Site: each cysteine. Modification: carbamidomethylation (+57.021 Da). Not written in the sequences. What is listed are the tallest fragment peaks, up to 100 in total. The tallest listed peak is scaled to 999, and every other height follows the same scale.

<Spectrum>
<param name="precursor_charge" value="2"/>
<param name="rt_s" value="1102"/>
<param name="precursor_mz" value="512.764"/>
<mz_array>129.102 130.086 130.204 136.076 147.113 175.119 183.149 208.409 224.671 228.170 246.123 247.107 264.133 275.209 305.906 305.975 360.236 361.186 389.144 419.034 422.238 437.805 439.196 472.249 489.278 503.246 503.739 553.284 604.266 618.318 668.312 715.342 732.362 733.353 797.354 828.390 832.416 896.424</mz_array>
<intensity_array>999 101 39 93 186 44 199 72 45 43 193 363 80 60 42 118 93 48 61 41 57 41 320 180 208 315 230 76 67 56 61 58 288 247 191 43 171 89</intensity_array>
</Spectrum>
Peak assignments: 147.113 y1 +K | 275.209 y2 +K | 422.238 y3 +M[+15.9949] | 553.284 y4 +M | 668.312 y5 +D | 797.354 y6 +E | 896.424 y7 +V | 228.170 b2 +KV | 129.102 y1-H2O | 130.086 y1-NH3 | 733.353 y6-CH4SO
ID: KVEDMM[+15.9949]KK
Certainty: fair, 75%
Runners-up: KVEDM[+15.9949]MKK [speculative, 20%]
Protein match: Elongation factor 2 (EEF2, P13639); Taxon: Homo sapiens; Neutral mass: 1023.513 Da

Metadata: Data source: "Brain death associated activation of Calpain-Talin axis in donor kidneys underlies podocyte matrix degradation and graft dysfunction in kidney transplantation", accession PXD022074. In terms of species, the sample is from Homo sapiens. Sample details: run type: fraction series; material: kidney cortex biopsy, pooled; fraction: gel slice 08. The proteins underwent trypsin digestion. Run on Q Exactive HF.